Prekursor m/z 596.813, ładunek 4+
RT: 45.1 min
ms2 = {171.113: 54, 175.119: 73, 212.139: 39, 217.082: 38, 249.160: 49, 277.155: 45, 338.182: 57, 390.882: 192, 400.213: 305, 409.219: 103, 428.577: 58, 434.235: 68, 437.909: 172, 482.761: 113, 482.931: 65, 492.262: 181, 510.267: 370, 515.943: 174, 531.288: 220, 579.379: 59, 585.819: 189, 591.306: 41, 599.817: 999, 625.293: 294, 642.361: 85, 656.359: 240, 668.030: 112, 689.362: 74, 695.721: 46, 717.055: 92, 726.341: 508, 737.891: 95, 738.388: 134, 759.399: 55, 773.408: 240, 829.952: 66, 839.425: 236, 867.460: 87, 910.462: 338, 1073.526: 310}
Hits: {"GKKRHEMPPHIYAITDTAYR": "almost certain, 99%"}
Molecular formula: C106H166N32O29S | Calculated mass: 2383.2219 Da | Explained intensity: 83% | Backbone bonds with an ion: 13 of 19 | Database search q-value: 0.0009 | Protein match: Myosin-9 (MYH9, P35579) | Order taken from the database: G1-M7
Interpreted peaks: 599.82 is b10(2+); 726.34 is y6; 510.27 is y4; 910.46 is y8; 1073.53 is y9; 400.21 is b10(3+); 625.29 is y5; 656.36 is b11(2+); 773.41 is b13(2+); 839.43 is y7; 531.29 is b9(2+); 492.26 is b12(3+); 515.94 is b13(3+); 437.91 is b11(3+); 738.39 is b12(2+) iso1; 482.76 is b8(2+); 409.22 is y3; 737.89 is b12(2+); 867.46 is b7; 175.12 is y1; 434.24 is b7(2+); 829.95 is b14(2+); 338.18 is y2; 249.16 is int(IY-28); 277.16 is int(IY); 591.31 is b10-17(2+); 217.08 is int(TD)

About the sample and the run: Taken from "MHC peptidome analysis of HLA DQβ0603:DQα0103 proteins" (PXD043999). This sample is of Homo sapiens origin. Conditions of this sample: material: EBV-transformed B cell line, HLA-DQ peptidome. No protease digestion was performed before the peptides were measured. Spectra were acquired by HCD fragmentation; the instrument was Q Exactive.